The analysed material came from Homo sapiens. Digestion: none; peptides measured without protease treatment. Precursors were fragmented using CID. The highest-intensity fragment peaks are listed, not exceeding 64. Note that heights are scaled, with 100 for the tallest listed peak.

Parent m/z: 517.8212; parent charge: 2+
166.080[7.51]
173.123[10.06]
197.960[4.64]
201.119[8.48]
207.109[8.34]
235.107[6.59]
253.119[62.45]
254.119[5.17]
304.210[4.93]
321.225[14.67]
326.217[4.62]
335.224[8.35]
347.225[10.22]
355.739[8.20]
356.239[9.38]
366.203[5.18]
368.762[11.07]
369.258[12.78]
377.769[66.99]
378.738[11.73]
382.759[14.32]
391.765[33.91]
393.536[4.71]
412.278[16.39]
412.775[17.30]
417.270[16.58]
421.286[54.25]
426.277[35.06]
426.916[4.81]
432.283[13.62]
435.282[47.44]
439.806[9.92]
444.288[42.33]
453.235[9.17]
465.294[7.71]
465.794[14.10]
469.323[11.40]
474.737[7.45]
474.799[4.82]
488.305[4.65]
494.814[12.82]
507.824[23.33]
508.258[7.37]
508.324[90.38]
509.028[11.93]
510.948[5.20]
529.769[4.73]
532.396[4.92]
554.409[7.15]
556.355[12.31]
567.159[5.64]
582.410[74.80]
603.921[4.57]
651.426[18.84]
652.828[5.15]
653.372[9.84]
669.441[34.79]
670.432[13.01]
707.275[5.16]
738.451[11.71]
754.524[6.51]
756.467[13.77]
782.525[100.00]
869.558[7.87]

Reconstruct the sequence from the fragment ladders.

A precursor at m/z 517.8212 with charge 2+ means a neutral mass of 1033.628 Da.

y ladder, starting at 19.018 for water plus a proton, read from the C-terminus:
y2 253.119: +234.101 = maybe A + Y, or F + S, or H + P; order not shown
y3 366.203: +113.084 = L/I
y4 453.235: +87.032 = S
Subtract the last y ion from the whole peptide (MH+): 581.40 = an unassigned stretch

b-ion ladder, read starting at the N-terminus, from a single proton (1.007):
b? 356.239: +355.232 = an unassigned stretch
b? 469.323: +113.084 = L/I
b? 582.410: +113.087 = L/I
b? 669.441: +87.031 = S
b? 782.525: +113.084 = L/I
b? 869.558: +87.033 = S
Going from the last b ion to the whole peptide (MH+ minus water): 147.07 = F

Sequence with mass gaps: {355.232}LLSLSF. L is written for L/I.

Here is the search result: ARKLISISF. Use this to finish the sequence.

The gap of 355.232 is ARK, calculated 355.233.
The peptide's calculated mass is 1033.628 Da.

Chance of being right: 0.98
Peak labels: 235.107 y2-H2O, 253.119 y2, 326.217 b6-H2O++, 335.224 b6++, 356.239 b3, 366.203 y3, 382.759 b7-H2O++, 391.765 b7++, 426.277 b8-H2O++, 435.282 b8++, 453.235 y4, 469.323 b4, 582.410 b5, 651.426 b6-H2O, 669.441 b6, 782.525 b7, 869.558 b8